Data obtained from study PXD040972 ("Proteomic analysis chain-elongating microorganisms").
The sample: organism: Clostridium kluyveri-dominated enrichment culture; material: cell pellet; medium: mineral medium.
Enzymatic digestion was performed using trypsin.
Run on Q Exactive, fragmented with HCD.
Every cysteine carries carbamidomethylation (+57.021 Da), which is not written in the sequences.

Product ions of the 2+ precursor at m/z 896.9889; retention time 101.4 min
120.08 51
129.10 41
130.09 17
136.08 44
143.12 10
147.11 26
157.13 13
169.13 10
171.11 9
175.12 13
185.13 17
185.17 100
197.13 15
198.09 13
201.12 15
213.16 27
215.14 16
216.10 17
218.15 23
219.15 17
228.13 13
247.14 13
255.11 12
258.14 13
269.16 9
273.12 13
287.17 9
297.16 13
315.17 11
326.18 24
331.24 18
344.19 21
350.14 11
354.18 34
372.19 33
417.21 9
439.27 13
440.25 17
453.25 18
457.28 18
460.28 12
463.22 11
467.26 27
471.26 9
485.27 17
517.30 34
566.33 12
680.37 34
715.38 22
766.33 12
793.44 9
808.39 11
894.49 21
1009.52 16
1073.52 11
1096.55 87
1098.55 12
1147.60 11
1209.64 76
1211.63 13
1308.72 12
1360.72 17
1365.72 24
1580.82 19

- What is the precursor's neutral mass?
  The expression (m/z − 1.00728) × 2 evaluates to 1791.963 Da.

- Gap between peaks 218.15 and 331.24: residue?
  Taking the difference yields 113.09, in agreement with leucine or isoleucine (L/I), residue mass 113.08.

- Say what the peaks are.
  y1 +K (147.11), y2 +A (218.15), y3 +I (331.24), y4 +E (460.28), y5 +G (517.30), y6 +Y (680.37), y7 +L (793.44), y8 +T (894.49), y9 +D (1009.52), y10 +S (1096.55), y11 +I (1209.64), y12 +V (1308.72), y13 +G (1365.72), y16 +GGT (1580.82), b2 +VI (213.16), b6 (485.27), y1-H2O (129.10), y1-NH3 (130.09), y2-NH3 (201.12), b6-H2O (467.26), b7-H2O (566.33), a2 (185.17), a6 (457.28), int. IG-CO (143.12), int. IA-CO (157.13), int. IG (171.11), int. IA (185.13), int. TL-H2O (197.13), int. GGT-H2O (198.09), int. TL (215.14), int. GGT (216.10), int. IGG (228.13), int. TGV (258.14), int. GGTG (273.12), int. GTGV (315.17), int. YGE (350.14), int. LYGE (463.22), Y immonium (136.08)

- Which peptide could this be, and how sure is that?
  VIGGTGVISDTLYGEIAK - 0.99

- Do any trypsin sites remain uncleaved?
  No missed cleavages.

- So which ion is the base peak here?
  m/z 185.17 is assigned as a2, that is, the first 2 residues (VI), charge 1+, minus CO.

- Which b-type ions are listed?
  b2 and b6.

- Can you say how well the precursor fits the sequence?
  Computed m/z 896.9882, giving +0.8 ppm error.